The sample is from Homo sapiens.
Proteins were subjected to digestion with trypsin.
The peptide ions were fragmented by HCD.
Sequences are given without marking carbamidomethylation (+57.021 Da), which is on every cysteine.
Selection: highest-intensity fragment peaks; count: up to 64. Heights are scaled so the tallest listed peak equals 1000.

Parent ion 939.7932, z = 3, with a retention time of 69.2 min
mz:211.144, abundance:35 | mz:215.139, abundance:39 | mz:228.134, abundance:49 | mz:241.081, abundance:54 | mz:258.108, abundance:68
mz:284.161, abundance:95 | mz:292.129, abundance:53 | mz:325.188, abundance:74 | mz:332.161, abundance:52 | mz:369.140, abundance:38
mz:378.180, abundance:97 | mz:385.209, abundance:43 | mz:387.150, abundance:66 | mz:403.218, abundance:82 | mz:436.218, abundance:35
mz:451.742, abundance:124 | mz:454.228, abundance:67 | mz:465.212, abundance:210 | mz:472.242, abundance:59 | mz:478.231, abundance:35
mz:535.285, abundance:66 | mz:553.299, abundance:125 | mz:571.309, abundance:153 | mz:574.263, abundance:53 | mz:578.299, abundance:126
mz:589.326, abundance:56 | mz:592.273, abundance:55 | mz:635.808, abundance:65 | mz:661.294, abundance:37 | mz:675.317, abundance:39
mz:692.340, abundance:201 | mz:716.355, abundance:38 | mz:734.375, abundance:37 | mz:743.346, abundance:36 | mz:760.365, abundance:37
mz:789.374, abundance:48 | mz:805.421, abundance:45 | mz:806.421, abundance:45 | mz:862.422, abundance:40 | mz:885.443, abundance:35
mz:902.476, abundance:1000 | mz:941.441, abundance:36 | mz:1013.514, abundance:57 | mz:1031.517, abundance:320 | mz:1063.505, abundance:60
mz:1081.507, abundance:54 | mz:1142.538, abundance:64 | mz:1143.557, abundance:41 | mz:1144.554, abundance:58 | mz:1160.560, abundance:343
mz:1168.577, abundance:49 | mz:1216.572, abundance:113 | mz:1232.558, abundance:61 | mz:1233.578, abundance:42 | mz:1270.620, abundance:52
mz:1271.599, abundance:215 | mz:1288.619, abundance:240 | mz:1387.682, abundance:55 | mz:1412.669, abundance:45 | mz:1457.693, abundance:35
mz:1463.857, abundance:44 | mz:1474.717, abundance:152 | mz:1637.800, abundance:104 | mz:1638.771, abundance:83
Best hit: STITSVYQNSVYSVQEEPLNLSCAK
Match confidence: almost certain, 99%
PTMs: only the fixed ones; Mass error: +1.4 ppm; Matched intensity: 77%; Bond coverage: 13 of 24; Protein's organism: Homo sapiens; Precursor neutral mass: 2816.358 Da
Annotated peaks:
mz:211.144, abundance:35, ion:internal-PL | mz:215.139, abundance:39, ion:internal-TI | mz:228.134, abundance:49, ion:internal-VQ | mz:241.081, abundance:54, ion:? | mz:258.108, abundance:68, ion:internal-QE
mz:284.161, abundance:95, ion:b3-H2O | mz:292.129, abundance:53, ion:internal-YQ | mz:325.188, abundance:74, ion:internal-PLN | mz:332.161, abundance:52, ion:? | mz:369.140, abundance:38, ion:internal-QEE-H2O
mz:378.180, abundance:97, ion:y3 | mz:385.209, abundance:43, ion:b4-H2O | mz:387.150, abundance:66, ion:internal-QEE | mz:403.218, abundance:82, ion:b4 | mz:436.218, abundance:35, ion:?
mz:451.742, abundance:124, ion:y8²⁺ | mz:454.228, abundance:67, ion:internal-EPLN | mz:465.212, abundance:210, ion:y4 | mz:472.242, abundance:59, ion:b5-H2O | mz:478.231, abundance:35, ion:internal-SVYQ
mz:535.285, abundance:66, ion:? | mz:553.299, abundance:125, ion:? | mz:571.309, abundance:153, ion:b6-H2O | mz:574.263, abundance:53, ion:? | mz:578.299, abundance:126, ion:y5
mz:589.326, abundance:56, ion:? | mz:592.273, abundance:55, ion:? | mz:635.808, abundance:65, ion:y11-H2O²⁺ | mz:661.294, abundance:37, ion:? | mz:675.317, abundance:39, ion:y6-NH3
mz:692.340, abundance:201, ion:y6 | mz:716.355, abundance:38, ion:? | mz:734.375, abundance:37, ion:b7-H2O | mz:743.346, abundance:36, ion:? | mz:760.365, abundance:37, ion:?
mz:789.374, abundance:48, ion:? | mz:805.421, abundance:45, ion:y7 | mz:806.421, abundance:45, ion:y7 13C | mz:862.422, abundance:40, ion:b8-H2O | mz:885.443, abundance:35, ion:y8-NH3
mz:902.476, abundance:1000, ion:y8 | mz:941.441, abundance:36, ion:? | mz:1013.514, abundance:57, ion:y9-H2O | mz:1031.517, abundance:320, ion:y9 | mz:1063.505, abundance:60, ion:b10-H2O
mz:1081.507, abundance:54, ion:b10 | mz:1142.538, abundance:64, ion:? | mz:1143.557, abundance:41, ion:? | mz:1144.554, abundance:58, ion:? | mz:1160.560, abundance:343, ion:y10
mz:1168.577, abundance:49, ion:? | mz:1216.572, abundance:113, ion:? | mz:1232.558, abundance:61, ion:? | mz:1233.578, abundance:42, ion:? | mz:1270.620, abundance:52, ion:y11-H2O
mz:1271.599, abundance:215, ion:y11-NH3 | mz:1288.619, abundance:240, ion:y11 | mz:1387.682, abundance:55, ion:y12 | mz:1412.669, abundance:45, ion:b13-H2O | mz:1457.693, abundance:35, ion:y13-NH3
mz:1463.857, abundance:44, ion:? | mz:1474.717, abundance:152, ion:y13 | mz:1637.800, abundance:104, ion:? | mz:1638.771, abundance:83, ion:?